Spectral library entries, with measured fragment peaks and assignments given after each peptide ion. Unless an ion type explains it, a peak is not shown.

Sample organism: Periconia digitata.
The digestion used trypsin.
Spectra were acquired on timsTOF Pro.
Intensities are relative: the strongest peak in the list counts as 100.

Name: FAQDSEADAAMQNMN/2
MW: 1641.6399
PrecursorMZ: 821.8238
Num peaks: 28
347.173 14 b3
378.141 31 y3
489.170 14 y4-NH3
505.186 11 internal MQNM
506.196 29 y4
620.210 33 y5-NH3
637.236 71 y5
660.252 17 b6-H2O
678.264 34 b6
708.271 42 y6
731.295 13 b7-H2O
749.308 41 b7
779.306 21 y7
812.816 9 precursor-H2O^2
813.305 21 precursor-NH3^2
864.337 54 b8
877.310 13 y8-NH3
894.343 18 y8
918.364 17 b9-NH3
935.371 76 b9
947.352 10 y9-H2O
978.405 23 a10
1006.405 84 b10
1094.422 11 y10
1119.434 10 b11-H2O
1137.446 44 b11
1181.454 12 y11
1379.544 100 b13
ID confidence: 0.99

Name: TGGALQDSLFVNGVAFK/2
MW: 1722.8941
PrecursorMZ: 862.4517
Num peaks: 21
259.136 2 a4
287.132 1 b4
365.211 2 y3
400.215 4 b5
521.302 1 y5
528.267 2 b6
625.288 2 b7-H2O
635.343 6 y6
643.293 2 b7
734.416 5 y7
825.407 2 b9-H2O
843.415 1 b9
853.940 4 precursor-NH3^2
881.485 8 y8
973.454 2 b10-NH3
990.476 1 b10
1081.592 4 y10
1196.635 6 y11
1324.664 5 y12
1437.777 1 y13
1723.890 100 precursor
ID confidence: 0.99